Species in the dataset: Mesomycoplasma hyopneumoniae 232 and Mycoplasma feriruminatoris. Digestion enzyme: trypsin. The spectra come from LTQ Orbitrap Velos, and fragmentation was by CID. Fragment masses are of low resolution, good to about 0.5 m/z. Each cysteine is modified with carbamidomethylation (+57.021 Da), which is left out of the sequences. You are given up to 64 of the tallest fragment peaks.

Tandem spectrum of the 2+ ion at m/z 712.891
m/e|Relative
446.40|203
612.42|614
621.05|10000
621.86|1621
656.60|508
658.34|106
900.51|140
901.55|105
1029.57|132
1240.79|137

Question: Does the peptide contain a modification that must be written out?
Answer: None to report.

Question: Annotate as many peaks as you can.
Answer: 446.40 y4, 621.05 y11++, 656.60 y12++, 900.51 y8, 1029.57 y9

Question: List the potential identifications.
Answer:
1. IAPNENQLVDIAK - secure, 99%

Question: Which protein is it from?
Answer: Phosphate acetyltransferase (pta, Q600E9, Mesomycoplasma hyopneumoniae), residues 164 to 176.

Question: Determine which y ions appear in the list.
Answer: y4, y8, y9, y11 and y12.